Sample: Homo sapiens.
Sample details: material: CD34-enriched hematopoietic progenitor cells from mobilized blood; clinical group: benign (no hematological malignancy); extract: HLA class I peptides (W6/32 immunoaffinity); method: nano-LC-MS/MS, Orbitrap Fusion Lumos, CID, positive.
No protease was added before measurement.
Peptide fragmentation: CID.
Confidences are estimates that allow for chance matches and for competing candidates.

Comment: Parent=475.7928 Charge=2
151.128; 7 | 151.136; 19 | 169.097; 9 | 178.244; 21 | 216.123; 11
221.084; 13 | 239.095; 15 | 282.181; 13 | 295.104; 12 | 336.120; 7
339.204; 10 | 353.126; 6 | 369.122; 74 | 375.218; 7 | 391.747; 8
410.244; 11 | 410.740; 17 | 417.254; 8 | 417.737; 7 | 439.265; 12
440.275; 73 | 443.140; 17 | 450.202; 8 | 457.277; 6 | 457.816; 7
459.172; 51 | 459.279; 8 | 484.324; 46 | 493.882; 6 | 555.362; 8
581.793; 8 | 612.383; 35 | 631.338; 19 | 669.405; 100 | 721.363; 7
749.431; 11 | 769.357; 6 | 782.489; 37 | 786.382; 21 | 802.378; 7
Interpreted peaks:
mz,ion
484.324,y4+
555.362,y5+
612.383,y6+
669.405,y7+
782.489,y8+
391.747,y8++
440.275,y9++
169.097,b2+
282.181,b3+
339.204,b4+
417.254,b9++
First choice: APLGGAPRLV 99%
Modified residues: none
Elemental formula: C43H75N13O11
Precursor error: +0.2 ppm
Share of listed intensity explained: 45%
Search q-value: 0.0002
Source protein: Phosphomevalonate kinase (PMVK, Q15126)
Location: 2-11
Neutral mass: 949.571 Da
Stretches of unproven order: P7-L9